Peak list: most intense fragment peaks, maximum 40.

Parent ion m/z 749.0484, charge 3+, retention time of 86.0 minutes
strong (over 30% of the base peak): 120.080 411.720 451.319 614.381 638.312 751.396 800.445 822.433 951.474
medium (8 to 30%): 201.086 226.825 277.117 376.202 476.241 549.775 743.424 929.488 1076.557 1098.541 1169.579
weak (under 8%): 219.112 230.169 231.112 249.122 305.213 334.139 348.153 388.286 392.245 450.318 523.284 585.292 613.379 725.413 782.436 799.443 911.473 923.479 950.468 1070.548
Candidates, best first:
* [TMTpro]-SMDLAEFAFEGEYK[TMTpro]: high
Mods: a TMTpro tag on the N-terminus and a TMTpro tag on K14
Explained intensity: 81%
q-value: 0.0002
Protein: Porin (Bd0574, Q6MQA4)
Location: 96-109
Taxon: Bdellovibrio bacteriovorus
Neutral mass: 2244.123 Da
Order not fixed by the main ion series: none
Annotated peaks:
- imm(F), 120.080
- internal AE, 201.086
- internal FA, 219.112
- internal EF-CO, 249.122
- internal EF, 277.117
- cleaved tag, 305.213
- internal FEG, 334.139
- internal AEF, 348.153
- b1, 392.245
- y1, 451.319
- b2, 523.284
- y2, 614.381
- b3, 638.312
- y3-H2O, 725.413
- y3, 743.424
- b4, 751.396
- y4-H2O, 782.436
- y4, 800.445
- b5, 822.433
- y5-H2O, 911.473
- a6, 923.479
- y5, 929.488
- b6, 951.474
- a7, 1070.548
- y6, 1076.557
- b7, 1098.541
- b8, 1169.579

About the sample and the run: The material is from Bdellovibrio bacteriovorus HD100. Sample conditions: strain: HD100 and K-12 MG1655; material: cell pellet; genotype: wild type; medium: Ca/HEPES buffer. Proteins were cut into peptides with trypsin. Instrument | Orbitrap Fusion Lumos.